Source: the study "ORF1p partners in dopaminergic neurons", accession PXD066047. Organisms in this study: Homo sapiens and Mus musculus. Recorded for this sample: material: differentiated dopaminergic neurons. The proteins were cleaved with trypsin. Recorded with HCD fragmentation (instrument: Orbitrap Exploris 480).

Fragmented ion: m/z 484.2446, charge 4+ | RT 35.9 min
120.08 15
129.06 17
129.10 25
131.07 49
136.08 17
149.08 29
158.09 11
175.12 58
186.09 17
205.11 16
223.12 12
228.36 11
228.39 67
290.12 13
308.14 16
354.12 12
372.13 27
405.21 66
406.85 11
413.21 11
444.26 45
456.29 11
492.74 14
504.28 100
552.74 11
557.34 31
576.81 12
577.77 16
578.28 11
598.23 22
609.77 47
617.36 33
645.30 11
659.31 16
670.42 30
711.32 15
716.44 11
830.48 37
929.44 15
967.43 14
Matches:
1. SM[+15.9949]HPELANAHNVIVTER (0.98)
Mods: oxidation on M2
Monoisotopic mass: 1932.9476 Da
Mass error: +0.9 ppm
Share of listed intensity explained: 54%
Backbone bonds with an ion: 11 of 16
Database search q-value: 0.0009
From protein: Desmoglein-1 (DSG1, Q02413)
Organism: Homo sapiens
Marked peaks:
* 175.12 = y_1
* 405.21 = y_3
* 504.28 = y_4
* 617.36 = y_5
* 716.44 = y_6
* 830.48 = y_7
* 576.81 = y_10++
* 372.13 = b_3
* 598.23 = b_5
* 711.32 = b_6
* 967.43 = b_9
* 552.74 = b_10++
* 609.77 = b_11++
* 406.85 = b_11+++
* 659.31 = b_12++
* 158.09 = y_1-NH3
* 308.14 = b_3-CH4SO
* 354.12 = b_3-H2O
* 186.09 = int AN